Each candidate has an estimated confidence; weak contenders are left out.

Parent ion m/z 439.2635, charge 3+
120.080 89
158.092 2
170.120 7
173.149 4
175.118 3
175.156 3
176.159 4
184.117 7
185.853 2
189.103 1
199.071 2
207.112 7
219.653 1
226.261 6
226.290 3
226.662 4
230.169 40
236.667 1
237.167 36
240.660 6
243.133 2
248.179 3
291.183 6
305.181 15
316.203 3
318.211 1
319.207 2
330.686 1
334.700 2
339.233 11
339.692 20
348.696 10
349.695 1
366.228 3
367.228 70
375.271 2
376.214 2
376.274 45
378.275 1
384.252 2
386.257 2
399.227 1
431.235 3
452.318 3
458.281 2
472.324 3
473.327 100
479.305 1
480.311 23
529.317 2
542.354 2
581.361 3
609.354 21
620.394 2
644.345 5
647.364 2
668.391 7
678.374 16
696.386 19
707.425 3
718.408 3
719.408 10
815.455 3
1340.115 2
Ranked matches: {"[+229.1629]-HLESFPK[+229.1629]": "very strong"}
Chemical formula: C56[13C]8H100N12[15N]2O15; Error: -1.1 ppm; Protein: Small ribosomal subunit protein mS31 (MRPS31, Q92665); Protein's organism: Homo sapiens; Precursor neutral mass: 1314.769 Da
Annotation: 120.080 -> Imm-F, 184.117 -> b1(2+), 230.169 -> intact tag, 237.167 -> y2(2+), 240.660 -> b2(2+), 243.133 -> internal LE, 305.181 -> b3(2+), 339.233 -> a1, 339.692 -> b4-18(2+), 348.696 -> b4(2+), 367.228 -> b1, 376.274 -> y1, 452.318 -> a2, 473.327 -> y2, 480.311 -> b2, 581.361 -> a3, 609.354 -> b3, 620.394 -> y3, 668.391 -> a4, 678.374 -> b4-18, 696.386 -> b4, 707.425 -> y4

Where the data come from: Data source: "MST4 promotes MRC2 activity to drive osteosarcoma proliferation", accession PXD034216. In terms of species, the sample is from Homo sapiens. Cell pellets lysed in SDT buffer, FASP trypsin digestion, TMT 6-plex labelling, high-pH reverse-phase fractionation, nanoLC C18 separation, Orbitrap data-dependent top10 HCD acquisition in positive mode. Sample details: strain: SaOS-2; material: osteosarcoma cells; tmt mix: MST4 overexpression and empty vector control, three replicates each. Digestion: trypsin. Fragmentation: HCD; instrument: Orbitrap Fusion.